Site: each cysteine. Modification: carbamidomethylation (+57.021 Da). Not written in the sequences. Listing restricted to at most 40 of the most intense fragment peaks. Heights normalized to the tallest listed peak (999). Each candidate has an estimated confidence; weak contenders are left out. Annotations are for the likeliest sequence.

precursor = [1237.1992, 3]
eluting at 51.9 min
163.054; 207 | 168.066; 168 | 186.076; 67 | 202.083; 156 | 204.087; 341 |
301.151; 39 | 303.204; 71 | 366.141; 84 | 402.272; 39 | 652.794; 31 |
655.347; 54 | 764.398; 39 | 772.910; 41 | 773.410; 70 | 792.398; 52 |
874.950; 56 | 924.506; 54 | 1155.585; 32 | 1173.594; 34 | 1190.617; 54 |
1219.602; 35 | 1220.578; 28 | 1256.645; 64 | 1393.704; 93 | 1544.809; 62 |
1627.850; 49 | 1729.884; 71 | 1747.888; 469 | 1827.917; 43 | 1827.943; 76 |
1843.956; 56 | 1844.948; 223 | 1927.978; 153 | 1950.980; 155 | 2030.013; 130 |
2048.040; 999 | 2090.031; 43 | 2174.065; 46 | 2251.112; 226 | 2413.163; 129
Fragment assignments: 303.204 y3 +GVK, 402.272 y4 +V, 1190.617 y11, 1544.809 y15, 772.910 y15++, 202.083 b2 +SN, 301.151 b3 +V, 655.347 b7, 792.398 b8 +H, 1173.594 y11-NH3, 764.398 y15-NH3++, 168.066 HexNAc-2H2O oxonium, 186.076 HexNAc-H2O oxonium, 204.087 HexNAc oxonium, 366.141 HexHexNAc oxonium, 1844.948 Y0, 2048.040 Y1, 2251.112 Y2, 2413.163 Y3, 773.410 y15++ iso1
Potential peptides:
  SNVPSAVHTN[Glycan:HexNAc2Hex9]TTSFVGVK, 90%
PTMs: an N-glycan of composition HexNAc2Hex9 on N10 | Monoisotopic mass: 3708.5770 Da | Mass error: -0.3 ppm | Intensity explained: 61% | Source protein: DE-cadherin (g.38283, A0A1B6ELT3) | Residues: 1023-1040 | Order not shown by the fragments: S1-N2, P4-V7, T9-F14, G16-K18

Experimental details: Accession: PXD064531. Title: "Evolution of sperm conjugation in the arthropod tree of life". Proteolysis was carried out with trypsin. MS used: Orbitrap Fusion Lumos.